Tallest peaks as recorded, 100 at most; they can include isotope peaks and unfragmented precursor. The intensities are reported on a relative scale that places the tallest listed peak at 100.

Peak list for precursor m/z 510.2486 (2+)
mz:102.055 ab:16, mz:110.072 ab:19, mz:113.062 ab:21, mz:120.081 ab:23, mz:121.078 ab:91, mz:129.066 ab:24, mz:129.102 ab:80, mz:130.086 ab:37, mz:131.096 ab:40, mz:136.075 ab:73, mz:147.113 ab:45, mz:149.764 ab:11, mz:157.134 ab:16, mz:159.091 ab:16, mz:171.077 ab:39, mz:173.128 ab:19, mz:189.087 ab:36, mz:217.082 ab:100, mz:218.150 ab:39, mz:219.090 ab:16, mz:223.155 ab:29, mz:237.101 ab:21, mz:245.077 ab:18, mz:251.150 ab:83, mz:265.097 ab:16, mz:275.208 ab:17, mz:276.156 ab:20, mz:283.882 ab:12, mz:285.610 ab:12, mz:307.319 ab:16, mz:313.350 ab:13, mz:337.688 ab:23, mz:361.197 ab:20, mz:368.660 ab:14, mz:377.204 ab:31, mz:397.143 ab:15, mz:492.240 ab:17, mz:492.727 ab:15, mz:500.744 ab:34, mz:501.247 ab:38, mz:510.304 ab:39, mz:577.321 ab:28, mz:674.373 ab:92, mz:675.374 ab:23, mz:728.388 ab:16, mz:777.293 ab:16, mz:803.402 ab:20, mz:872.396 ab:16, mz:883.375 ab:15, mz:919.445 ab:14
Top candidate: TDEPSITEK [0.99]
Modifications: none | Monoisotopic mass: 1018.4819 Da | Precursor mass error: +0.8 ppm | Intensity explained: 38% | Cleavages seen: 6 of 8 | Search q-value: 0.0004 | Source protein: Uncharacterized protein (LOC112275912, A0A2K1IJ93) | Protein positions: 158-166 | Species: Physcomitrium patens | Residues whose order the peaks leave open: T1-D2, S5-I6
Assigned peaks: 217.08 is b2+ | 674.37 is y6+ | 129.10 is y1-H2O+ | 147.11 is y1+ | 501.25 is prec-H2O++ | 130.09 is y1-NH3+ | 189.09 is a2+ | 377.20 is y3+ | 577.32 is y5+ | 675.37 is y6+ 13C | 337.69 is y6++ | 276.16 is y2+ | 102.06 is imm E

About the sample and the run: Sampled organism(s): Physcomitrium patens. Recorded for this sample: material: protonema; treatment: high light; time: 1 h; mixed genotypes: wild type background (plastid roGFP2 sensor line) and gr1 knockout. Proteolysis was carried out with trypsin. The spectra come from Q Exactive, and fragmentation was by HCD.